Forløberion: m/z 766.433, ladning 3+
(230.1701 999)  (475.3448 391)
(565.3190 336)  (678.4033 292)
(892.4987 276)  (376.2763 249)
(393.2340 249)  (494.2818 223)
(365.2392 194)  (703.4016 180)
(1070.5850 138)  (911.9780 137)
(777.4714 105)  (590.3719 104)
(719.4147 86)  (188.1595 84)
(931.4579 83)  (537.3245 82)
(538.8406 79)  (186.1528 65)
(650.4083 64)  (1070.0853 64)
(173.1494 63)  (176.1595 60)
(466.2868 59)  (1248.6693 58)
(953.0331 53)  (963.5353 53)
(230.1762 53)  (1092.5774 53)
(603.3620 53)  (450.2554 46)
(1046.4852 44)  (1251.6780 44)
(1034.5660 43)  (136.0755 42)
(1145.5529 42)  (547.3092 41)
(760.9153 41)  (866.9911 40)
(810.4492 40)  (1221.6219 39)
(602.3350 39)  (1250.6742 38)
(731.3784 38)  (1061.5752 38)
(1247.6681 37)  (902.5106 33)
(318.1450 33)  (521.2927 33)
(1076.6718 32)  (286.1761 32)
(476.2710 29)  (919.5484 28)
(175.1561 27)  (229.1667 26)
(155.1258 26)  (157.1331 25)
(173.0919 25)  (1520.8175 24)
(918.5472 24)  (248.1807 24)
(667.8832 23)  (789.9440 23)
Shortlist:
  [TMT6plex]-YTALVDAEEK[TMT6plex]EDVK[TMT6plex] | 99%
Modifications: a TMT 6/10/11-plex tag on the N-terminus, a TMT 6/10/11-plex tag on K10 and a TMT 6/10/11-plex tag on K14; Chemical formula: C94[13C]12H172N19[15N]3O33; Protein: ATP synthase peripheral stalk subunit d, mitochondrial (Atp5pd, P31399); Order not shown by the fragments: none
Labelled peaks: 136.0755 is immonium Y, 173.0919 is int TA, 230.1701 is intact tag, 286.1761 is int TAL, 365.2392 is a1+, 376.2763 is y1+, 393.2340 is b1+, 466.2868 is a2+, 475.3448 is y2+, 476.2710 is b2-H2O+, 494.2818 is b2+, 537.3245 is a3+, 538.8406 is y5++, 547.3092 is b3-H2O+, 565.3190 is b3+, 590.3719 is y3+, 602.3350 is int K[TMT6plex]ED, 603.3620 is y6++, 650.4083 is a4+, 667.8832 is y7++, 678.4033 is b4+, 703.4016 is y8++, 719.4147 is y4+, 731.3784 is int EK[TMT6plex]ED, 760.9153 is y9++, 777.4714 is b5+, 789.9440 is b10++, 810.4492 is y10++, 866.9911 is y11++, 892.4987 is b6+, 902.5106 is y12++, 911.9780 is b12++, 953.0331 is y13++, 963.5353 is b7+, 1076.6718 is y5+, 1092.5774 is b8+, 1221.6219 is b9+, 1520.8175 is y9+

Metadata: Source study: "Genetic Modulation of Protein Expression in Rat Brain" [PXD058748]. The biological source of the sample is Rattus norvegicus. Sample conditions: material: whole brain. For digestion, trypsin was used. The instrument in this experiment was Orbitrap Fusion; ions were fragmented by HCD.